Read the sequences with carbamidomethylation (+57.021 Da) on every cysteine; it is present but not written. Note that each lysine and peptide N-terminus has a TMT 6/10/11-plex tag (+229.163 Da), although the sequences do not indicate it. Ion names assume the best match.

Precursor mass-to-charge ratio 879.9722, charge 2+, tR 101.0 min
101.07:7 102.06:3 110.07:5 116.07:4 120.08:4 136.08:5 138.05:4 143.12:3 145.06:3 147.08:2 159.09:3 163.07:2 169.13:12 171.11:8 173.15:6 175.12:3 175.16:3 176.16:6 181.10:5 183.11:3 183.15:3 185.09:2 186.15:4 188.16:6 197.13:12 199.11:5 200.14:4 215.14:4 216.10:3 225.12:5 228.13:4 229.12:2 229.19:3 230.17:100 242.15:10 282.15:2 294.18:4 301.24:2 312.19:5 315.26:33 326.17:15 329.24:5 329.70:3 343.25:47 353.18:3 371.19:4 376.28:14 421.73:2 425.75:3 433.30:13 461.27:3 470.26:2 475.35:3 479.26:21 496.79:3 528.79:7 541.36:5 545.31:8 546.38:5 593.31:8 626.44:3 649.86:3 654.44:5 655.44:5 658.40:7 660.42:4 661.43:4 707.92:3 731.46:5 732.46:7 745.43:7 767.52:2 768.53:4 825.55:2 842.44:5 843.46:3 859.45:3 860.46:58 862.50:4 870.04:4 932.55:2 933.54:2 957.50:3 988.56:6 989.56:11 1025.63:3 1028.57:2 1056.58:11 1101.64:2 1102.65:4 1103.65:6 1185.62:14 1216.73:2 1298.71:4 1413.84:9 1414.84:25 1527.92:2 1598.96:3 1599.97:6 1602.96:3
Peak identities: 163.07 is y2, 329.24 is b1, 545.31 is b3, 658.40 is b4, 745.43 is b5, 860.46 is b6, 957.50 is b7, 1056.58 is b8, 1185.62 is b9, 1298.71 is b10, 145.06 is y2-H2O, 216.10 is y3-H2O, 842.44 is b6-H2O, 301.24 is a1, 101.07 is Q immonium, 102.06 is E immonium, 230.17 is cleaved tag
Putative peptide: VSELSDPVELQVAGS
Confidence: 99%
Modifications: only the fixed ones
Formula: C73[13C]4H128N17[15N]O28
Monoisotopic mass: 1757.9250 Da
Mass error: +2.8 ppm
Intensity explained: 33%
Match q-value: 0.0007
Order not shown by the fragments: S2-E3, Q11-A13, G14-S15

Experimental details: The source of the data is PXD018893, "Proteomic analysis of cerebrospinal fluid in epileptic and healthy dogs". organism=Canis lupus familiaris. Cerebrospinal fluid proteomes of healthy dogs, dogs with idiopathic epilepsy with or without antiepileptic medication, and dogs with seizures due to structural brain abnormalities were compared. Individual samples were TMT-labelled and multiplexed with a pooled internal standard. Conditions of this sample: material: cerebrospinal fluid. Proteolytic enzyme: trypsin. Instrument | Q Exactive Plus.